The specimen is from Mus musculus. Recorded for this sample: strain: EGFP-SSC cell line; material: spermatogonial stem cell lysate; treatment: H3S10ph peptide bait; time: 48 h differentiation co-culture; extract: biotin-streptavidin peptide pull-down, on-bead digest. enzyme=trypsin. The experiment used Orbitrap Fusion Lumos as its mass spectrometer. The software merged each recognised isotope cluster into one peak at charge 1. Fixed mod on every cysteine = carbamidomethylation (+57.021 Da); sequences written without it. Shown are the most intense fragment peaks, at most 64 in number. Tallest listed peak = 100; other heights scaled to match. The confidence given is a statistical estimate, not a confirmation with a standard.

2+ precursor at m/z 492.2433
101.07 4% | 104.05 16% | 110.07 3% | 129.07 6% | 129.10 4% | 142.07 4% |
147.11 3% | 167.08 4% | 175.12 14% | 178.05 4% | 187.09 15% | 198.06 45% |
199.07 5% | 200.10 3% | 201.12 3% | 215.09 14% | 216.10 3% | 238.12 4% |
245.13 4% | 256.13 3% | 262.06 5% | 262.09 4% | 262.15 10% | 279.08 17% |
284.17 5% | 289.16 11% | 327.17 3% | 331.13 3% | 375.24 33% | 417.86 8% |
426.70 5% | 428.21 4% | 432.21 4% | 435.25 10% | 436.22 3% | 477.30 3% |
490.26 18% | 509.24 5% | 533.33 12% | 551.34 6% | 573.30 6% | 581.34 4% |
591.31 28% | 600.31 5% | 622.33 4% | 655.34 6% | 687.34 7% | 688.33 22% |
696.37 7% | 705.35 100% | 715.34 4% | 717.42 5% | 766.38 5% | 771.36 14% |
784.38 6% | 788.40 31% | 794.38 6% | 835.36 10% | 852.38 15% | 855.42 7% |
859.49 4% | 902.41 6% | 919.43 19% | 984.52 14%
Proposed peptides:
* GAAEEELHK (prob. 70%)
* anything else (prob. 30%)
Ion assignments: 101.07 a2; 110.07 imm(H); 129.07 b2; 129.10 y1-H2O; 147.11 y1; 200.10 b3; 284.17 y2; 428.21 y7^2; 655.34 y5; 766.38 y6-H2O; 784.38 y6; 855.42 y7